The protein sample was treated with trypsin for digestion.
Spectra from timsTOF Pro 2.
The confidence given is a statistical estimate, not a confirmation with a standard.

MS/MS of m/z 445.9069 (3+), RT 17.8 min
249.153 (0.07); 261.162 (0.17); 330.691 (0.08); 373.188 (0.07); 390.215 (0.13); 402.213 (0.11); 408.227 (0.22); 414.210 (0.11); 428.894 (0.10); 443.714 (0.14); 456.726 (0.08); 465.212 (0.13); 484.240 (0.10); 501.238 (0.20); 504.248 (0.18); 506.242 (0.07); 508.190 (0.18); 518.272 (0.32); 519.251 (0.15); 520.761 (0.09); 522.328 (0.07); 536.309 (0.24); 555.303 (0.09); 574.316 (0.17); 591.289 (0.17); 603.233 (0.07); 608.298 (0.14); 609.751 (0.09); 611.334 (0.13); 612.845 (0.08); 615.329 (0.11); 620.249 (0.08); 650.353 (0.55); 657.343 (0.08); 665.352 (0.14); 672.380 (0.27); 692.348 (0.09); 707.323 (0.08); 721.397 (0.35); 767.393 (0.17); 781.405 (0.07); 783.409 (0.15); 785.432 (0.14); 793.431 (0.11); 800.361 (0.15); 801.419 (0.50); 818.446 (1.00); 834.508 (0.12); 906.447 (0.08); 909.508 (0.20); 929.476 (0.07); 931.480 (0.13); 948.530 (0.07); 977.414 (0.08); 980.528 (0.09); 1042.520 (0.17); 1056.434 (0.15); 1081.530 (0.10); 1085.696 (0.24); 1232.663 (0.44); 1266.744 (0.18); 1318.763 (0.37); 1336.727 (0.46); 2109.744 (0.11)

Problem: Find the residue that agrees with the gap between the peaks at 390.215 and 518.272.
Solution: They sit 128.057 apart, and that matches glutamine (Q) (residue mass 128.059).

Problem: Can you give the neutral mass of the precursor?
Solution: That works out to 1334.699 Da: (m/z − 1.00728) × 3.

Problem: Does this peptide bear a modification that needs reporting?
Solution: None to report.

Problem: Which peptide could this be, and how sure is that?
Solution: NKFQPANKFNK
Chance of being right: 99%

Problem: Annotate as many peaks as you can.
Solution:
373.188  b3-NH3
390.215  b3
408.227  y3
501.238  b4-NH3
518.272  b4
536.309  y4
611.334  y10^2+
615.329  b5
650.353  y5
721.397  y6
801.419  y7-NH3
818.446  y7
929.476  y8-NH3

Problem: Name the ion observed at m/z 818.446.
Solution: You are looking at y7 at m/z 818.446, which corresponds to the last 7 residues (PANKFNK), charge 1+.

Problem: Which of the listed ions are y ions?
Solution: y3, y4, y5, y6, y7 and y10.